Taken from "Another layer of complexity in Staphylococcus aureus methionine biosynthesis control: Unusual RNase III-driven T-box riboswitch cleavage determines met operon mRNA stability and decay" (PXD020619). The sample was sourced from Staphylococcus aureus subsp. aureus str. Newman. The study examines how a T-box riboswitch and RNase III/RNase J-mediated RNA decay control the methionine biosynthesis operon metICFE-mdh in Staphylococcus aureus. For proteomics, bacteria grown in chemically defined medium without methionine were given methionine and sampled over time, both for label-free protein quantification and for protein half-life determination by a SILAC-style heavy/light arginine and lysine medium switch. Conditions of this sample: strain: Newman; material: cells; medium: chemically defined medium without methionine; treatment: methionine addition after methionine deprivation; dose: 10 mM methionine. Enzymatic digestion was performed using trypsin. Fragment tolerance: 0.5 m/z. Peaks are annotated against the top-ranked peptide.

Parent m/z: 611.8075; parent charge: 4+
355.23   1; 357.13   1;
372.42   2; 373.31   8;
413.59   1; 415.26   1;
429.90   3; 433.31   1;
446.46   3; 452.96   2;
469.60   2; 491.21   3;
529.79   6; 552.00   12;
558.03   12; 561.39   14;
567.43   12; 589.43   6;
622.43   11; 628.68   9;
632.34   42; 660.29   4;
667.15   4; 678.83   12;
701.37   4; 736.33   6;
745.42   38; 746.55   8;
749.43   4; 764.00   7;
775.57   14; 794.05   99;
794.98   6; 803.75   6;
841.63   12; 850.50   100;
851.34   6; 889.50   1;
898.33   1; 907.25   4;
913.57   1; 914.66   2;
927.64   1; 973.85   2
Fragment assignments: 373.31 y6++, 429.90 y7++, 446.46 y3, 561.39 y4, 567.43 b14+++, 622.43 b10++, 628.68 b16+++, 632.34 y5, 678.83 b11++, 701.37 y12-H2O++, 745.42 y6, 746.55 y6 iso1, 794.05 b13++, 850.50 b14++, 907.25 b15++
Possible identities:
* GYR(+10.01)R(+10.01)EEVDAFLDDIIADYQK(+8.01) | 90%
Mods: a heavy SILAC label on R3, a heavy SILAC label on R4 and a heavy SILAC label on K20
Elemental formula: C89[13C]18H162N18[15N]10O36
Mass error: -0.2 ppm
Share of listed intensity explained: 74%
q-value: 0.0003
Observed mass: 2443.201 Da
Order not shown by the fragments: G1-F10, Y18-K20